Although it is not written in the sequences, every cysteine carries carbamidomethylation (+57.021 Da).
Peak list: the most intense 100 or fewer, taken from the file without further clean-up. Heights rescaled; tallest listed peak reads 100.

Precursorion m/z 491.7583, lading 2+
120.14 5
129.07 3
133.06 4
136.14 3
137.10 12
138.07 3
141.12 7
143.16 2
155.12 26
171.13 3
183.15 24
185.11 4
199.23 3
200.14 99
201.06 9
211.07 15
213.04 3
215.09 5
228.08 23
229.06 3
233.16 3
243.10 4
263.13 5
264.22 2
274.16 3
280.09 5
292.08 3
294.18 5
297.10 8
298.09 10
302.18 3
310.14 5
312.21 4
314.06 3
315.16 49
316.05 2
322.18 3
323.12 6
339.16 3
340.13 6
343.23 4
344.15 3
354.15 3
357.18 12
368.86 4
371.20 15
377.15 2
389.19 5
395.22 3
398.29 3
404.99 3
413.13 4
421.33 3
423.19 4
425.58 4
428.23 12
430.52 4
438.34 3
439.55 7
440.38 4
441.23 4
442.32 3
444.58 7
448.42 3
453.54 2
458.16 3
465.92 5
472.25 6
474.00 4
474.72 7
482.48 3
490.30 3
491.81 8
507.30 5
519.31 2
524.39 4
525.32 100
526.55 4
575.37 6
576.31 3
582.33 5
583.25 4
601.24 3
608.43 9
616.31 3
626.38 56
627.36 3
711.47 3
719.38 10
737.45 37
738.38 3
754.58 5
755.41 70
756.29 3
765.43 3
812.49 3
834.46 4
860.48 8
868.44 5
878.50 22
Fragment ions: 155.12 is y1, 315.16 is y2, 428.23 is y3, 525.32 is y4, 626.38 is y5, 755.41 is y6, 868.44 is y7, 228.08 is b2, 357.18 is b3, 458.16 is b4, 137.10 is y1-H2O, 297.10 is y2-H2O, 298.09 is y2-NH3, 608.43 is y5-H2O, 211.07 is b2-NH3, 339.16 is b3-H2O, 340.13 is b3-NH3, 441.23 is b4-NH3, 200.14 is a2, 627.36 is y5 13C, 756.29 is y6 13C
Possible peptides: {"NLETPLCK(+8)": "firm"}
PTMs: a heavy SILAC label on K8; Monoisotopic mass: 981.5045 Da; Matched intensity: 57%; Order not fixed by the main ion series: none

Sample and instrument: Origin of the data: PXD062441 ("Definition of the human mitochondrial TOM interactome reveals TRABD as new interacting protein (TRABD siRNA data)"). Species: Homo sapiens. Sample conditions: strain: HEK293 Flp-In T-REx; material: whole cell lysate; medium: SILAC DMEM high glucose with 10% dialyzed FBS; time: 72 h after siRNA transfection; silac mix: TRABD siRNA versus non-targeting siRNA. Protein cleavage by trypsin. Fragmentation was carried out by HCD, with Orbitrap Ascend as the instrument. Fragment m/z values are accurate only to about 0.5.